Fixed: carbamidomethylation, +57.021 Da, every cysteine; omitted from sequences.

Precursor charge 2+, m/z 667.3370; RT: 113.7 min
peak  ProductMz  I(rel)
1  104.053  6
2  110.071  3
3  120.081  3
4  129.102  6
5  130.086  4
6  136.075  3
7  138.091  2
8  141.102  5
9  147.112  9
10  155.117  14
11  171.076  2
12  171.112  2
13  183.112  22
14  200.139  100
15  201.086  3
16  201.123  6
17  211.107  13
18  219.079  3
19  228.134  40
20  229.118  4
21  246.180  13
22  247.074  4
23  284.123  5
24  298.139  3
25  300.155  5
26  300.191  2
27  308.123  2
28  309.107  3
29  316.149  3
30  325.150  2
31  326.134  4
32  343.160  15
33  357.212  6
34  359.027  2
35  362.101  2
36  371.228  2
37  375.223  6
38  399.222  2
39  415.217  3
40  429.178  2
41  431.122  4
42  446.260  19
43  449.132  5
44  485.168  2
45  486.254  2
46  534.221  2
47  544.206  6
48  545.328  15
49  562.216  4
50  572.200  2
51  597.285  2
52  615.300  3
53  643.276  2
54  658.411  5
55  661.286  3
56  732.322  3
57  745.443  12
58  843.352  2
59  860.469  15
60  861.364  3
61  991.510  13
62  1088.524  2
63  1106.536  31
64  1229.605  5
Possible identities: {"NLDMDSIVAEVK": "99%"}
Mods: none
Molecular formula: C56H96N14O21S
Mass error: -0.1 ppm
Matched intensity: 82%
Cleavages seen: 10 of 11
Measured neutral mass: 1332.659 Da
Order not shown by the fragments: N1-L2
Identified fragments: 147.112 y1, 246.180 y2, 375.223 y3, 446.260 y4, 545.328 y5, 658.411 y6, 745.443 y7, 860.469 y8, 991.510 y9, 1106.536 y10, 228.134 b2, 343.160 b3, 129.102 y1-18, 130.086 y1-17, 357.212 y3-18, 1088.524 y10-18, 211.107 b2-17, 325.150 b3-18, 326.134 b3-17, 572.200 b5-17, 200.139 a2, 171.112 internal VA, 183.112 internal SI-18, 201.086 internal AE, 201.123 internal SI, 219.079 internal DM-28, 229.118 internal LD, 247.074 internal DM, 298.139 internal DSI-18, 300.155 internal VAE, 300.191 internal SIV, 316.149 internal DSI, 362.101 internal DMD, 371.228 internal SIVA, 399.222 internal VAEV, 415.217 internal DSIV, 449.132 internal DMDS, 104.053 imm. M

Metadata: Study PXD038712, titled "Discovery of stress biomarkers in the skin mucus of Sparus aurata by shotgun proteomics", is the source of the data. The sample was sourced from Sparus aurata. Sample conditions: material: skin mucus; treatment: hypoxia. The proteins underwent trypsin digestion. These spectra were measured on Q Exactive.